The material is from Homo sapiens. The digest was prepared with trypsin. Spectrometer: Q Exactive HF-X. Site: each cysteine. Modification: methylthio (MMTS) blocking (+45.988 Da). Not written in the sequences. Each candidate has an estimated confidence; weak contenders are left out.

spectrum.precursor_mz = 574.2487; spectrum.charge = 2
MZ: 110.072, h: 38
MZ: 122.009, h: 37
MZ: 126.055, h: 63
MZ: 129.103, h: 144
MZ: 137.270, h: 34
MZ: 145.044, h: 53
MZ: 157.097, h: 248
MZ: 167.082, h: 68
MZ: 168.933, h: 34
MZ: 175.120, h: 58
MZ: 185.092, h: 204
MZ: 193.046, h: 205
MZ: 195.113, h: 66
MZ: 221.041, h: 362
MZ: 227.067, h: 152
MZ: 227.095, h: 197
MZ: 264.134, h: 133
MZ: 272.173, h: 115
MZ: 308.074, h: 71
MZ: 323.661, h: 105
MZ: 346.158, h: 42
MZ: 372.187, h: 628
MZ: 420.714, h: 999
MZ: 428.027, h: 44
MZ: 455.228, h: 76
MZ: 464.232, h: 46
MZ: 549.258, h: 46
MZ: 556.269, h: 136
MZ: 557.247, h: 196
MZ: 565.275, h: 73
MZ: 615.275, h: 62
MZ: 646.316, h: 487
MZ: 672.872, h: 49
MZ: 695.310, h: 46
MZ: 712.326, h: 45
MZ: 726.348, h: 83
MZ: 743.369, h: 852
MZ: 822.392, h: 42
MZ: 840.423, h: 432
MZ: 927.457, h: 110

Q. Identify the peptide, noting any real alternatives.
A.
  CASPPPSSNNK, 0.99

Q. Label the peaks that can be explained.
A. {"y5": 549.258, "y6": 646.316, "y6²⁺": 323.661, "y7": 743.369, "y7²⁺": 372.187, "y8": 840.423, "y8²⁺": 420.714, "y9": 927.457, "y9²⁺": 464.232, "b2": 221.041, "b3": 308.074, "y1-H2O": 129.103, "y7-NH3": 726.348, "y9-H2O²⁺": 455.228, "a1": 122.009, "a2": 193.046, "internal SP-CO": 157.097, "internal SP-H2O": 167.082, "internal SP": 185.092, "internal PP": 195.113}

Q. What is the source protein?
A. Sterol-4-alpha-carboxylate 3-dehydrogenase, decarboxylating (NSDHL, Q15738), residues 104 to 114.

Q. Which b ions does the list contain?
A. b2 and b3.

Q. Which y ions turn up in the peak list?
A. y5, y6, y7, y8 and y9.